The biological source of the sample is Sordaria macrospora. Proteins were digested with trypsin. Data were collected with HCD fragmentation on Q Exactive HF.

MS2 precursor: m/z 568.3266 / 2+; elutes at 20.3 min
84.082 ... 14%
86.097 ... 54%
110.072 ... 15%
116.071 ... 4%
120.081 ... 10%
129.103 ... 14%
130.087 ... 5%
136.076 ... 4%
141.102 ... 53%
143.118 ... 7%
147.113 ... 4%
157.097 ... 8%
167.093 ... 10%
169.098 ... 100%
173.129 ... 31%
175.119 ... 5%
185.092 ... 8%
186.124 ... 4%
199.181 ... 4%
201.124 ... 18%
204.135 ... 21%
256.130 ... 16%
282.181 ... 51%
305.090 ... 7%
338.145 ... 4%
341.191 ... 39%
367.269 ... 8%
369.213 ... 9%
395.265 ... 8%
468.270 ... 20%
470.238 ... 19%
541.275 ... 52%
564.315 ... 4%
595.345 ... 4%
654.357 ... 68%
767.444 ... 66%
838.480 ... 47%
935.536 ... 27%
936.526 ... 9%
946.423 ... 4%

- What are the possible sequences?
  LSPALIAEHGK, very strong

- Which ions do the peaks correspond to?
  169.098 = int. PA | 654.357 = y6 | 767.444 = y7 | 86.097 = imm. L/I | 141.102 = int. PA-CO | 541.275 = y5 | 282.181 = int. PAL | 838.480 = y8 | 341.191 = y3 | 173.129 = a2 | 935.536 = y9 | 204.135 = y2 | 468.270 = y9^2+ | 470.238 = y4 | 201.124 = b2 | 256.130 = int. SPA | 110.072 = imm. H | 129.103 = y1-H2O | 84.082 = imm. K-NH3 | 369.213 = b4 | 395.265 = int. PALI | 157.097 = int. SP-CO | 185.092 = int. SP | 130.087 = y1-NH3 | 338.145 = int. AEH | 595.345 = int. PALIAE | 147.113 = y1 | 186.124 = y2-H2O

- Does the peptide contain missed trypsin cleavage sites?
  It has none.

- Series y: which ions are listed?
  y1, y2, y3, y4, y5, y6, y7, y8 and y9.

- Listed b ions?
  b2 and b4.